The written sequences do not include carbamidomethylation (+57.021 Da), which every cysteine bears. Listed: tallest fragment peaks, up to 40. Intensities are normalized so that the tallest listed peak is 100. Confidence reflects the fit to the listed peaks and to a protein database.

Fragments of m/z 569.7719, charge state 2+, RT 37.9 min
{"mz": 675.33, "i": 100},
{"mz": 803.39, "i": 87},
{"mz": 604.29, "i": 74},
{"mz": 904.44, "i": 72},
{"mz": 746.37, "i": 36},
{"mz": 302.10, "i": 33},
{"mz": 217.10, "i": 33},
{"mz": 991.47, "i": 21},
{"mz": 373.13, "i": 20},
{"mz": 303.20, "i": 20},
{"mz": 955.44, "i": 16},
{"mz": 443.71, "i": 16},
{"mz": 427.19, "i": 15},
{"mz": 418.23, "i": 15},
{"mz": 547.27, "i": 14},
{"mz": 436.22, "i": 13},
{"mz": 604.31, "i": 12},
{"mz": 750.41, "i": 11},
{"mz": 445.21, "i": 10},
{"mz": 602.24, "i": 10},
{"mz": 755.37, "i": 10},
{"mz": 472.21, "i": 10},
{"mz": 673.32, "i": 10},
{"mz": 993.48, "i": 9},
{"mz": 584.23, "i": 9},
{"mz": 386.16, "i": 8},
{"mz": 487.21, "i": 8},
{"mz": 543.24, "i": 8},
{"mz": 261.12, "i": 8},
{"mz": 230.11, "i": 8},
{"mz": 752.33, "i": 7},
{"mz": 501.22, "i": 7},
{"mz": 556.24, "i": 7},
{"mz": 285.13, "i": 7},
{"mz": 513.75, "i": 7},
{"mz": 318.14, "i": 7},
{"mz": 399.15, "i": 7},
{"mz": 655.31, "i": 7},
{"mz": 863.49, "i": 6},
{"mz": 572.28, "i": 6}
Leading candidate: FSTGAAGEDVGK
Match confidence: 0.99
Could also be: none close
Modified residues: none
Elemental formula: C48H75N13O19
Monoisotopic mass: 1137.5302 Da
Bond coverage: 9 of 11
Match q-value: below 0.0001
Species: Schizosaccharomyces pombe
Observed mass: 1137.529 Da
Residues whose order the peaks leave open: V10-K12
Fragment matches: 217.10: b2-H2O, 230.11: int. TGA, 302.10: int. GED, 303.20: y3, 318.14: b3-H2O, 418.23: y4, 443.71: y10-H2O 2+, 547.27: y5, 604.29: y6, 675.33: y7, 746.37: y8, 803.39: y9, 904.44: y10, 991.47: y11

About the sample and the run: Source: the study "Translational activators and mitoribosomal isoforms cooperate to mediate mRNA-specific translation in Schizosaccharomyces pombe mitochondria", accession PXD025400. Organism: Schizosaccharomyces pombe 927. Anti-cMyc immunoprecipitation from mitochondria (Mg2+), short SDS-PAGE migration, Coomassie staining, in-gel trypsin digestion; nanoElute C18 Aurora column 100 min gradient, timsTOF Pro PASEF DDA, m/z 100-1700. The sample: material: mitochondria; extract: anti-cMyc immunoprecipitate. Enzymatic digestion was performed using trypsin. Mass spectrometer: timsTOF Pro.